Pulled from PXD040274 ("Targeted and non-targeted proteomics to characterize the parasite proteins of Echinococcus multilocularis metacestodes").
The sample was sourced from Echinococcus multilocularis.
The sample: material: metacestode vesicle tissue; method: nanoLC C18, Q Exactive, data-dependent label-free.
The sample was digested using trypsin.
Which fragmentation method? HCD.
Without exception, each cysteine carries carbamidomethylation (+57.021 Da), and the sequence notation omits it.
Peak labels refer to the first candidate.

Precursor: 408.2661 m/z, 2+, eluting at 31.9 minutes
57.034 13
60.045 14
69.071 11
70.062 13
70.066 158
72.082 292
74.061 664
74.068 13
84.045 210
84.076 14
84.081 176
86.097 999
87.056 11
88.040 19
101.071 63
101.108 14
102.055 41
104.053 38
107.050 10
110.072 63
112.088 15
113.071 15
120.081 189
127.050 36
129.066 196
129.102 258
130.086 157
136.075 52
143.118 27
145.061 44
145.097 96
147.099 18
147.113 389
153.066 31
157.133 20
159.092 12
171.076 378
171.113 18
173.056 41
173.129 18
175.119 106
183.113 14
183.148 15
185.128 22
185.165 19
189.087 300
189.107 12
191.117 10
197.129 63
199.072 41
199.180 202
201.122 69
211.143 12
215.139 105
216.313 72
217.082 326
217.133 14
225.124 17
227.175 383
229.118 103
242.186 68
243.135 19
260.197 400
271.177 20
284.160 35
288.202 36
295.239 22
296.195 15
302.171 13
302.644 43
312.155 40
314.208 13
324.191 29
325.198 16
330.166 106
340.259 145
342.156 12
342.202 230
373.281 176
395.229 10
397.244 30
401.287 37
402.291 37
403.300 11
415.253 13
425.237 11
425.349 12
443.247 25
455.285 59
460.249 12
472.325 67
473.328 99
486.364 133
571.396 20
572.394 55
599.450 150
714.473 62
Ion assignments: y1+ = 147.11, y2+ = 260.20, y3+ = 373.28, y4+ = 486.36, y5+ = 599.45, y6+ = 714.47, b2+ = 217.08, b3+ = 330.17, b4+ = 443.25, y1-H2O+ = 129.10, y1-NH3+ = 130.09, y2-H2O+ = 242.19, b2-H2O+ = 199.07, b3-H2O+ = 312.16, b4-H2O+ = 425.24, a1+ = 74.06, a2+ = 189.09, a3+ = 302.17, a4+ = 415.25, int(LL-CO) = 199.18, int(DL-CO) = 201.12, int(LL) = 227.18, int(DL) = 229.12, int(LLI) = 340.26, int(DLLI) = 455.29, immonium K-NH3 = 84.08, immonium L/I = 86.10, immonium D = 88.04, immonium K = 101.11
Proposed peptides:
#1 TDLLILK: 0.95
PTMs: none; Precursor mass error: +1.5 ppm; Cleavages seen: 6 of 6; Stretches of unproven order: none
Another precursor seems to contribute: ELVALLR, charge 2, m/z 407.26; its peaks: y1+ = 175.12, b2+ = 243.14, y2+ = 288.20, b3+ = 342.20, y3+ = 401.29, y4+ = 472.33, y5+ = 571.40